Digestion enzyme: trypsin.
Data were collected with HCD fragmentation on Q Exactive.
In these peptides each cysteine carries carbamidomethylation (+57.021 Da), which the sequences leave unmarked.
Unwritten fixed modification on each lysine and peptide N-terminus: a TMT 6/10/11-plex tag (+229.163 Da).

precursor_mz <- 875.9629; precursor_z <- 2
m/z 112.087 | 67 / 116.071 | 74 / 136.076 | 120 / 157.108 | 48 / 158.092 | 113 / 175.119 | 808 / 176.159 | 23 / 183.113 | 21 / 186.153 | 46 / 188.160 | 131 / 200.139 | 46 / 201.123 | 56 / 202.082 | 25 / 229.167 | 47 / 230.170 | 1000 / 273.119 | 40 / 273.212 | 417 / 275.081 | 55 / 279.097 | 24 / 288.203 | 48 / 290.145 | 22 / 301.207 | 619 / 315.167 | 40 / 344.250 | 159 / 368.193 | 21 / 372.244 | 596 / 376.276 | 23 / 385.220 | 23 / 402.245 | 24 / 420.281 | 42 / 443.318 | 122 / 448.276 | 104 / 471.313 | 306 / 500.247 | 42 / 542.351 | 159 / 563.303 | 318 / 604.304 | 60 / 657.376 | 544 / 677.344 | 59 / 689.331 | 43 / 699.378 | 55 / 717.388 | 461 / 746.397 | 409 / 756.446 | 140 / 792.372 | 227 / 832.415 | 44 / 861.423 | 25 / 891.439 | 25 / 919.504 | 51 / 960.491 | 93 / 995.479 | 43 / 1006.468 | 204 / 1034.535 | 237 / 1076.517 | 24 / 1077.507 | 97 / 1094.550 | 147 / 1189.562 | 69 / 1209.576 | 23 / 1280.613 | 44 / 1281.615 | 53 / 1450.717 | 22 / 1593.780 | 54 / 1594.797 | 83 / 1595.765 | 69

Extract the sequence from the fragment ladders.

The precursor, m/z 875.9629 with charge state 2+, has neutral mass 1749.911 Da.

Here is the y series, read from the C-terminus and starting from water plus a proton (19.018):
y1 175.119: +156.101 = R
y2 290.145: +115.026 = D
y 604.304: +314.159 = residues not identified by this step
y 717.388: +113.084 = L/I
y 832.415: +115.027 = D
y 995.479: +163.064 = Y
y 1094.550: +99.071 = V
y 1209.576: +115.026 = D
y 1280.613: +71.037 = A
y 1450.717: +170.104 = a gap consistent with A + V, or G + L/I
Between the last y ion and the whole peptide (MH+): 300.20 = A with the terminal +229.16

b ions: N-terminus first, starting mass one proton (1.007):
b1 301.207: +300.200 = A with the terminal +229.16
b2 372.244: +71.037 = A
b3 471.313: +99.069 = V
b4 542.351: +71.038 = A
b5 657.376: +115.025 = D
b6 756.446: +99.070 = V
b7 919.504: +163.058 = Y
b8 1034.535: +115.031 = D

So far the sequence reads AAVADVYDL[gap 314.159]DR, with masses in place of the unread parts. Mass does not tell L from I, so L stands for either.

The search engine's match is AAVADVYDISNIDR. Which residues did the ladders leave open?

314.159: SNI, 314.159 by calculation
Its calculated mass is 1749.910 Da, and the precursor gives 1749.911.

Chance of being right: 99%
Fragment ions:
- immonium R-NH3, 112.09
- immonium Y, 136.08
- y1-H2O, 157.11
- y1-NH3, 158.09
- y1, 175.12
- internal IS-H2O, 183.11
- internal IS, 201.12
- internal SN, 202.08
- tag ion, 230.17
- y2-NH3, 273.12
- a1, 273.21
- internal YD, 279.10
- y2, 290.15
- b1, 301.21
- internal ISN, 315.17
- a2, 344.25
- b2, 372.24
- y3-H2O, 385.22
- a3, 443.32
- b3, 471.31
- y4-NH3, 500.25
- b4, 542.35
- y5, 604.30
- b5, 657.38
- y6-H2O, 699.38
- y6, 717.39
- b6, 756.45
- y7, 832.42
- b7, 919.50
- y8, 995.48
- b8, 1034.54
- y9, 1094.55
- y10, 1209.58
- y11, 1280.61
- y11 13C, 1281.62
- y13, 1450.72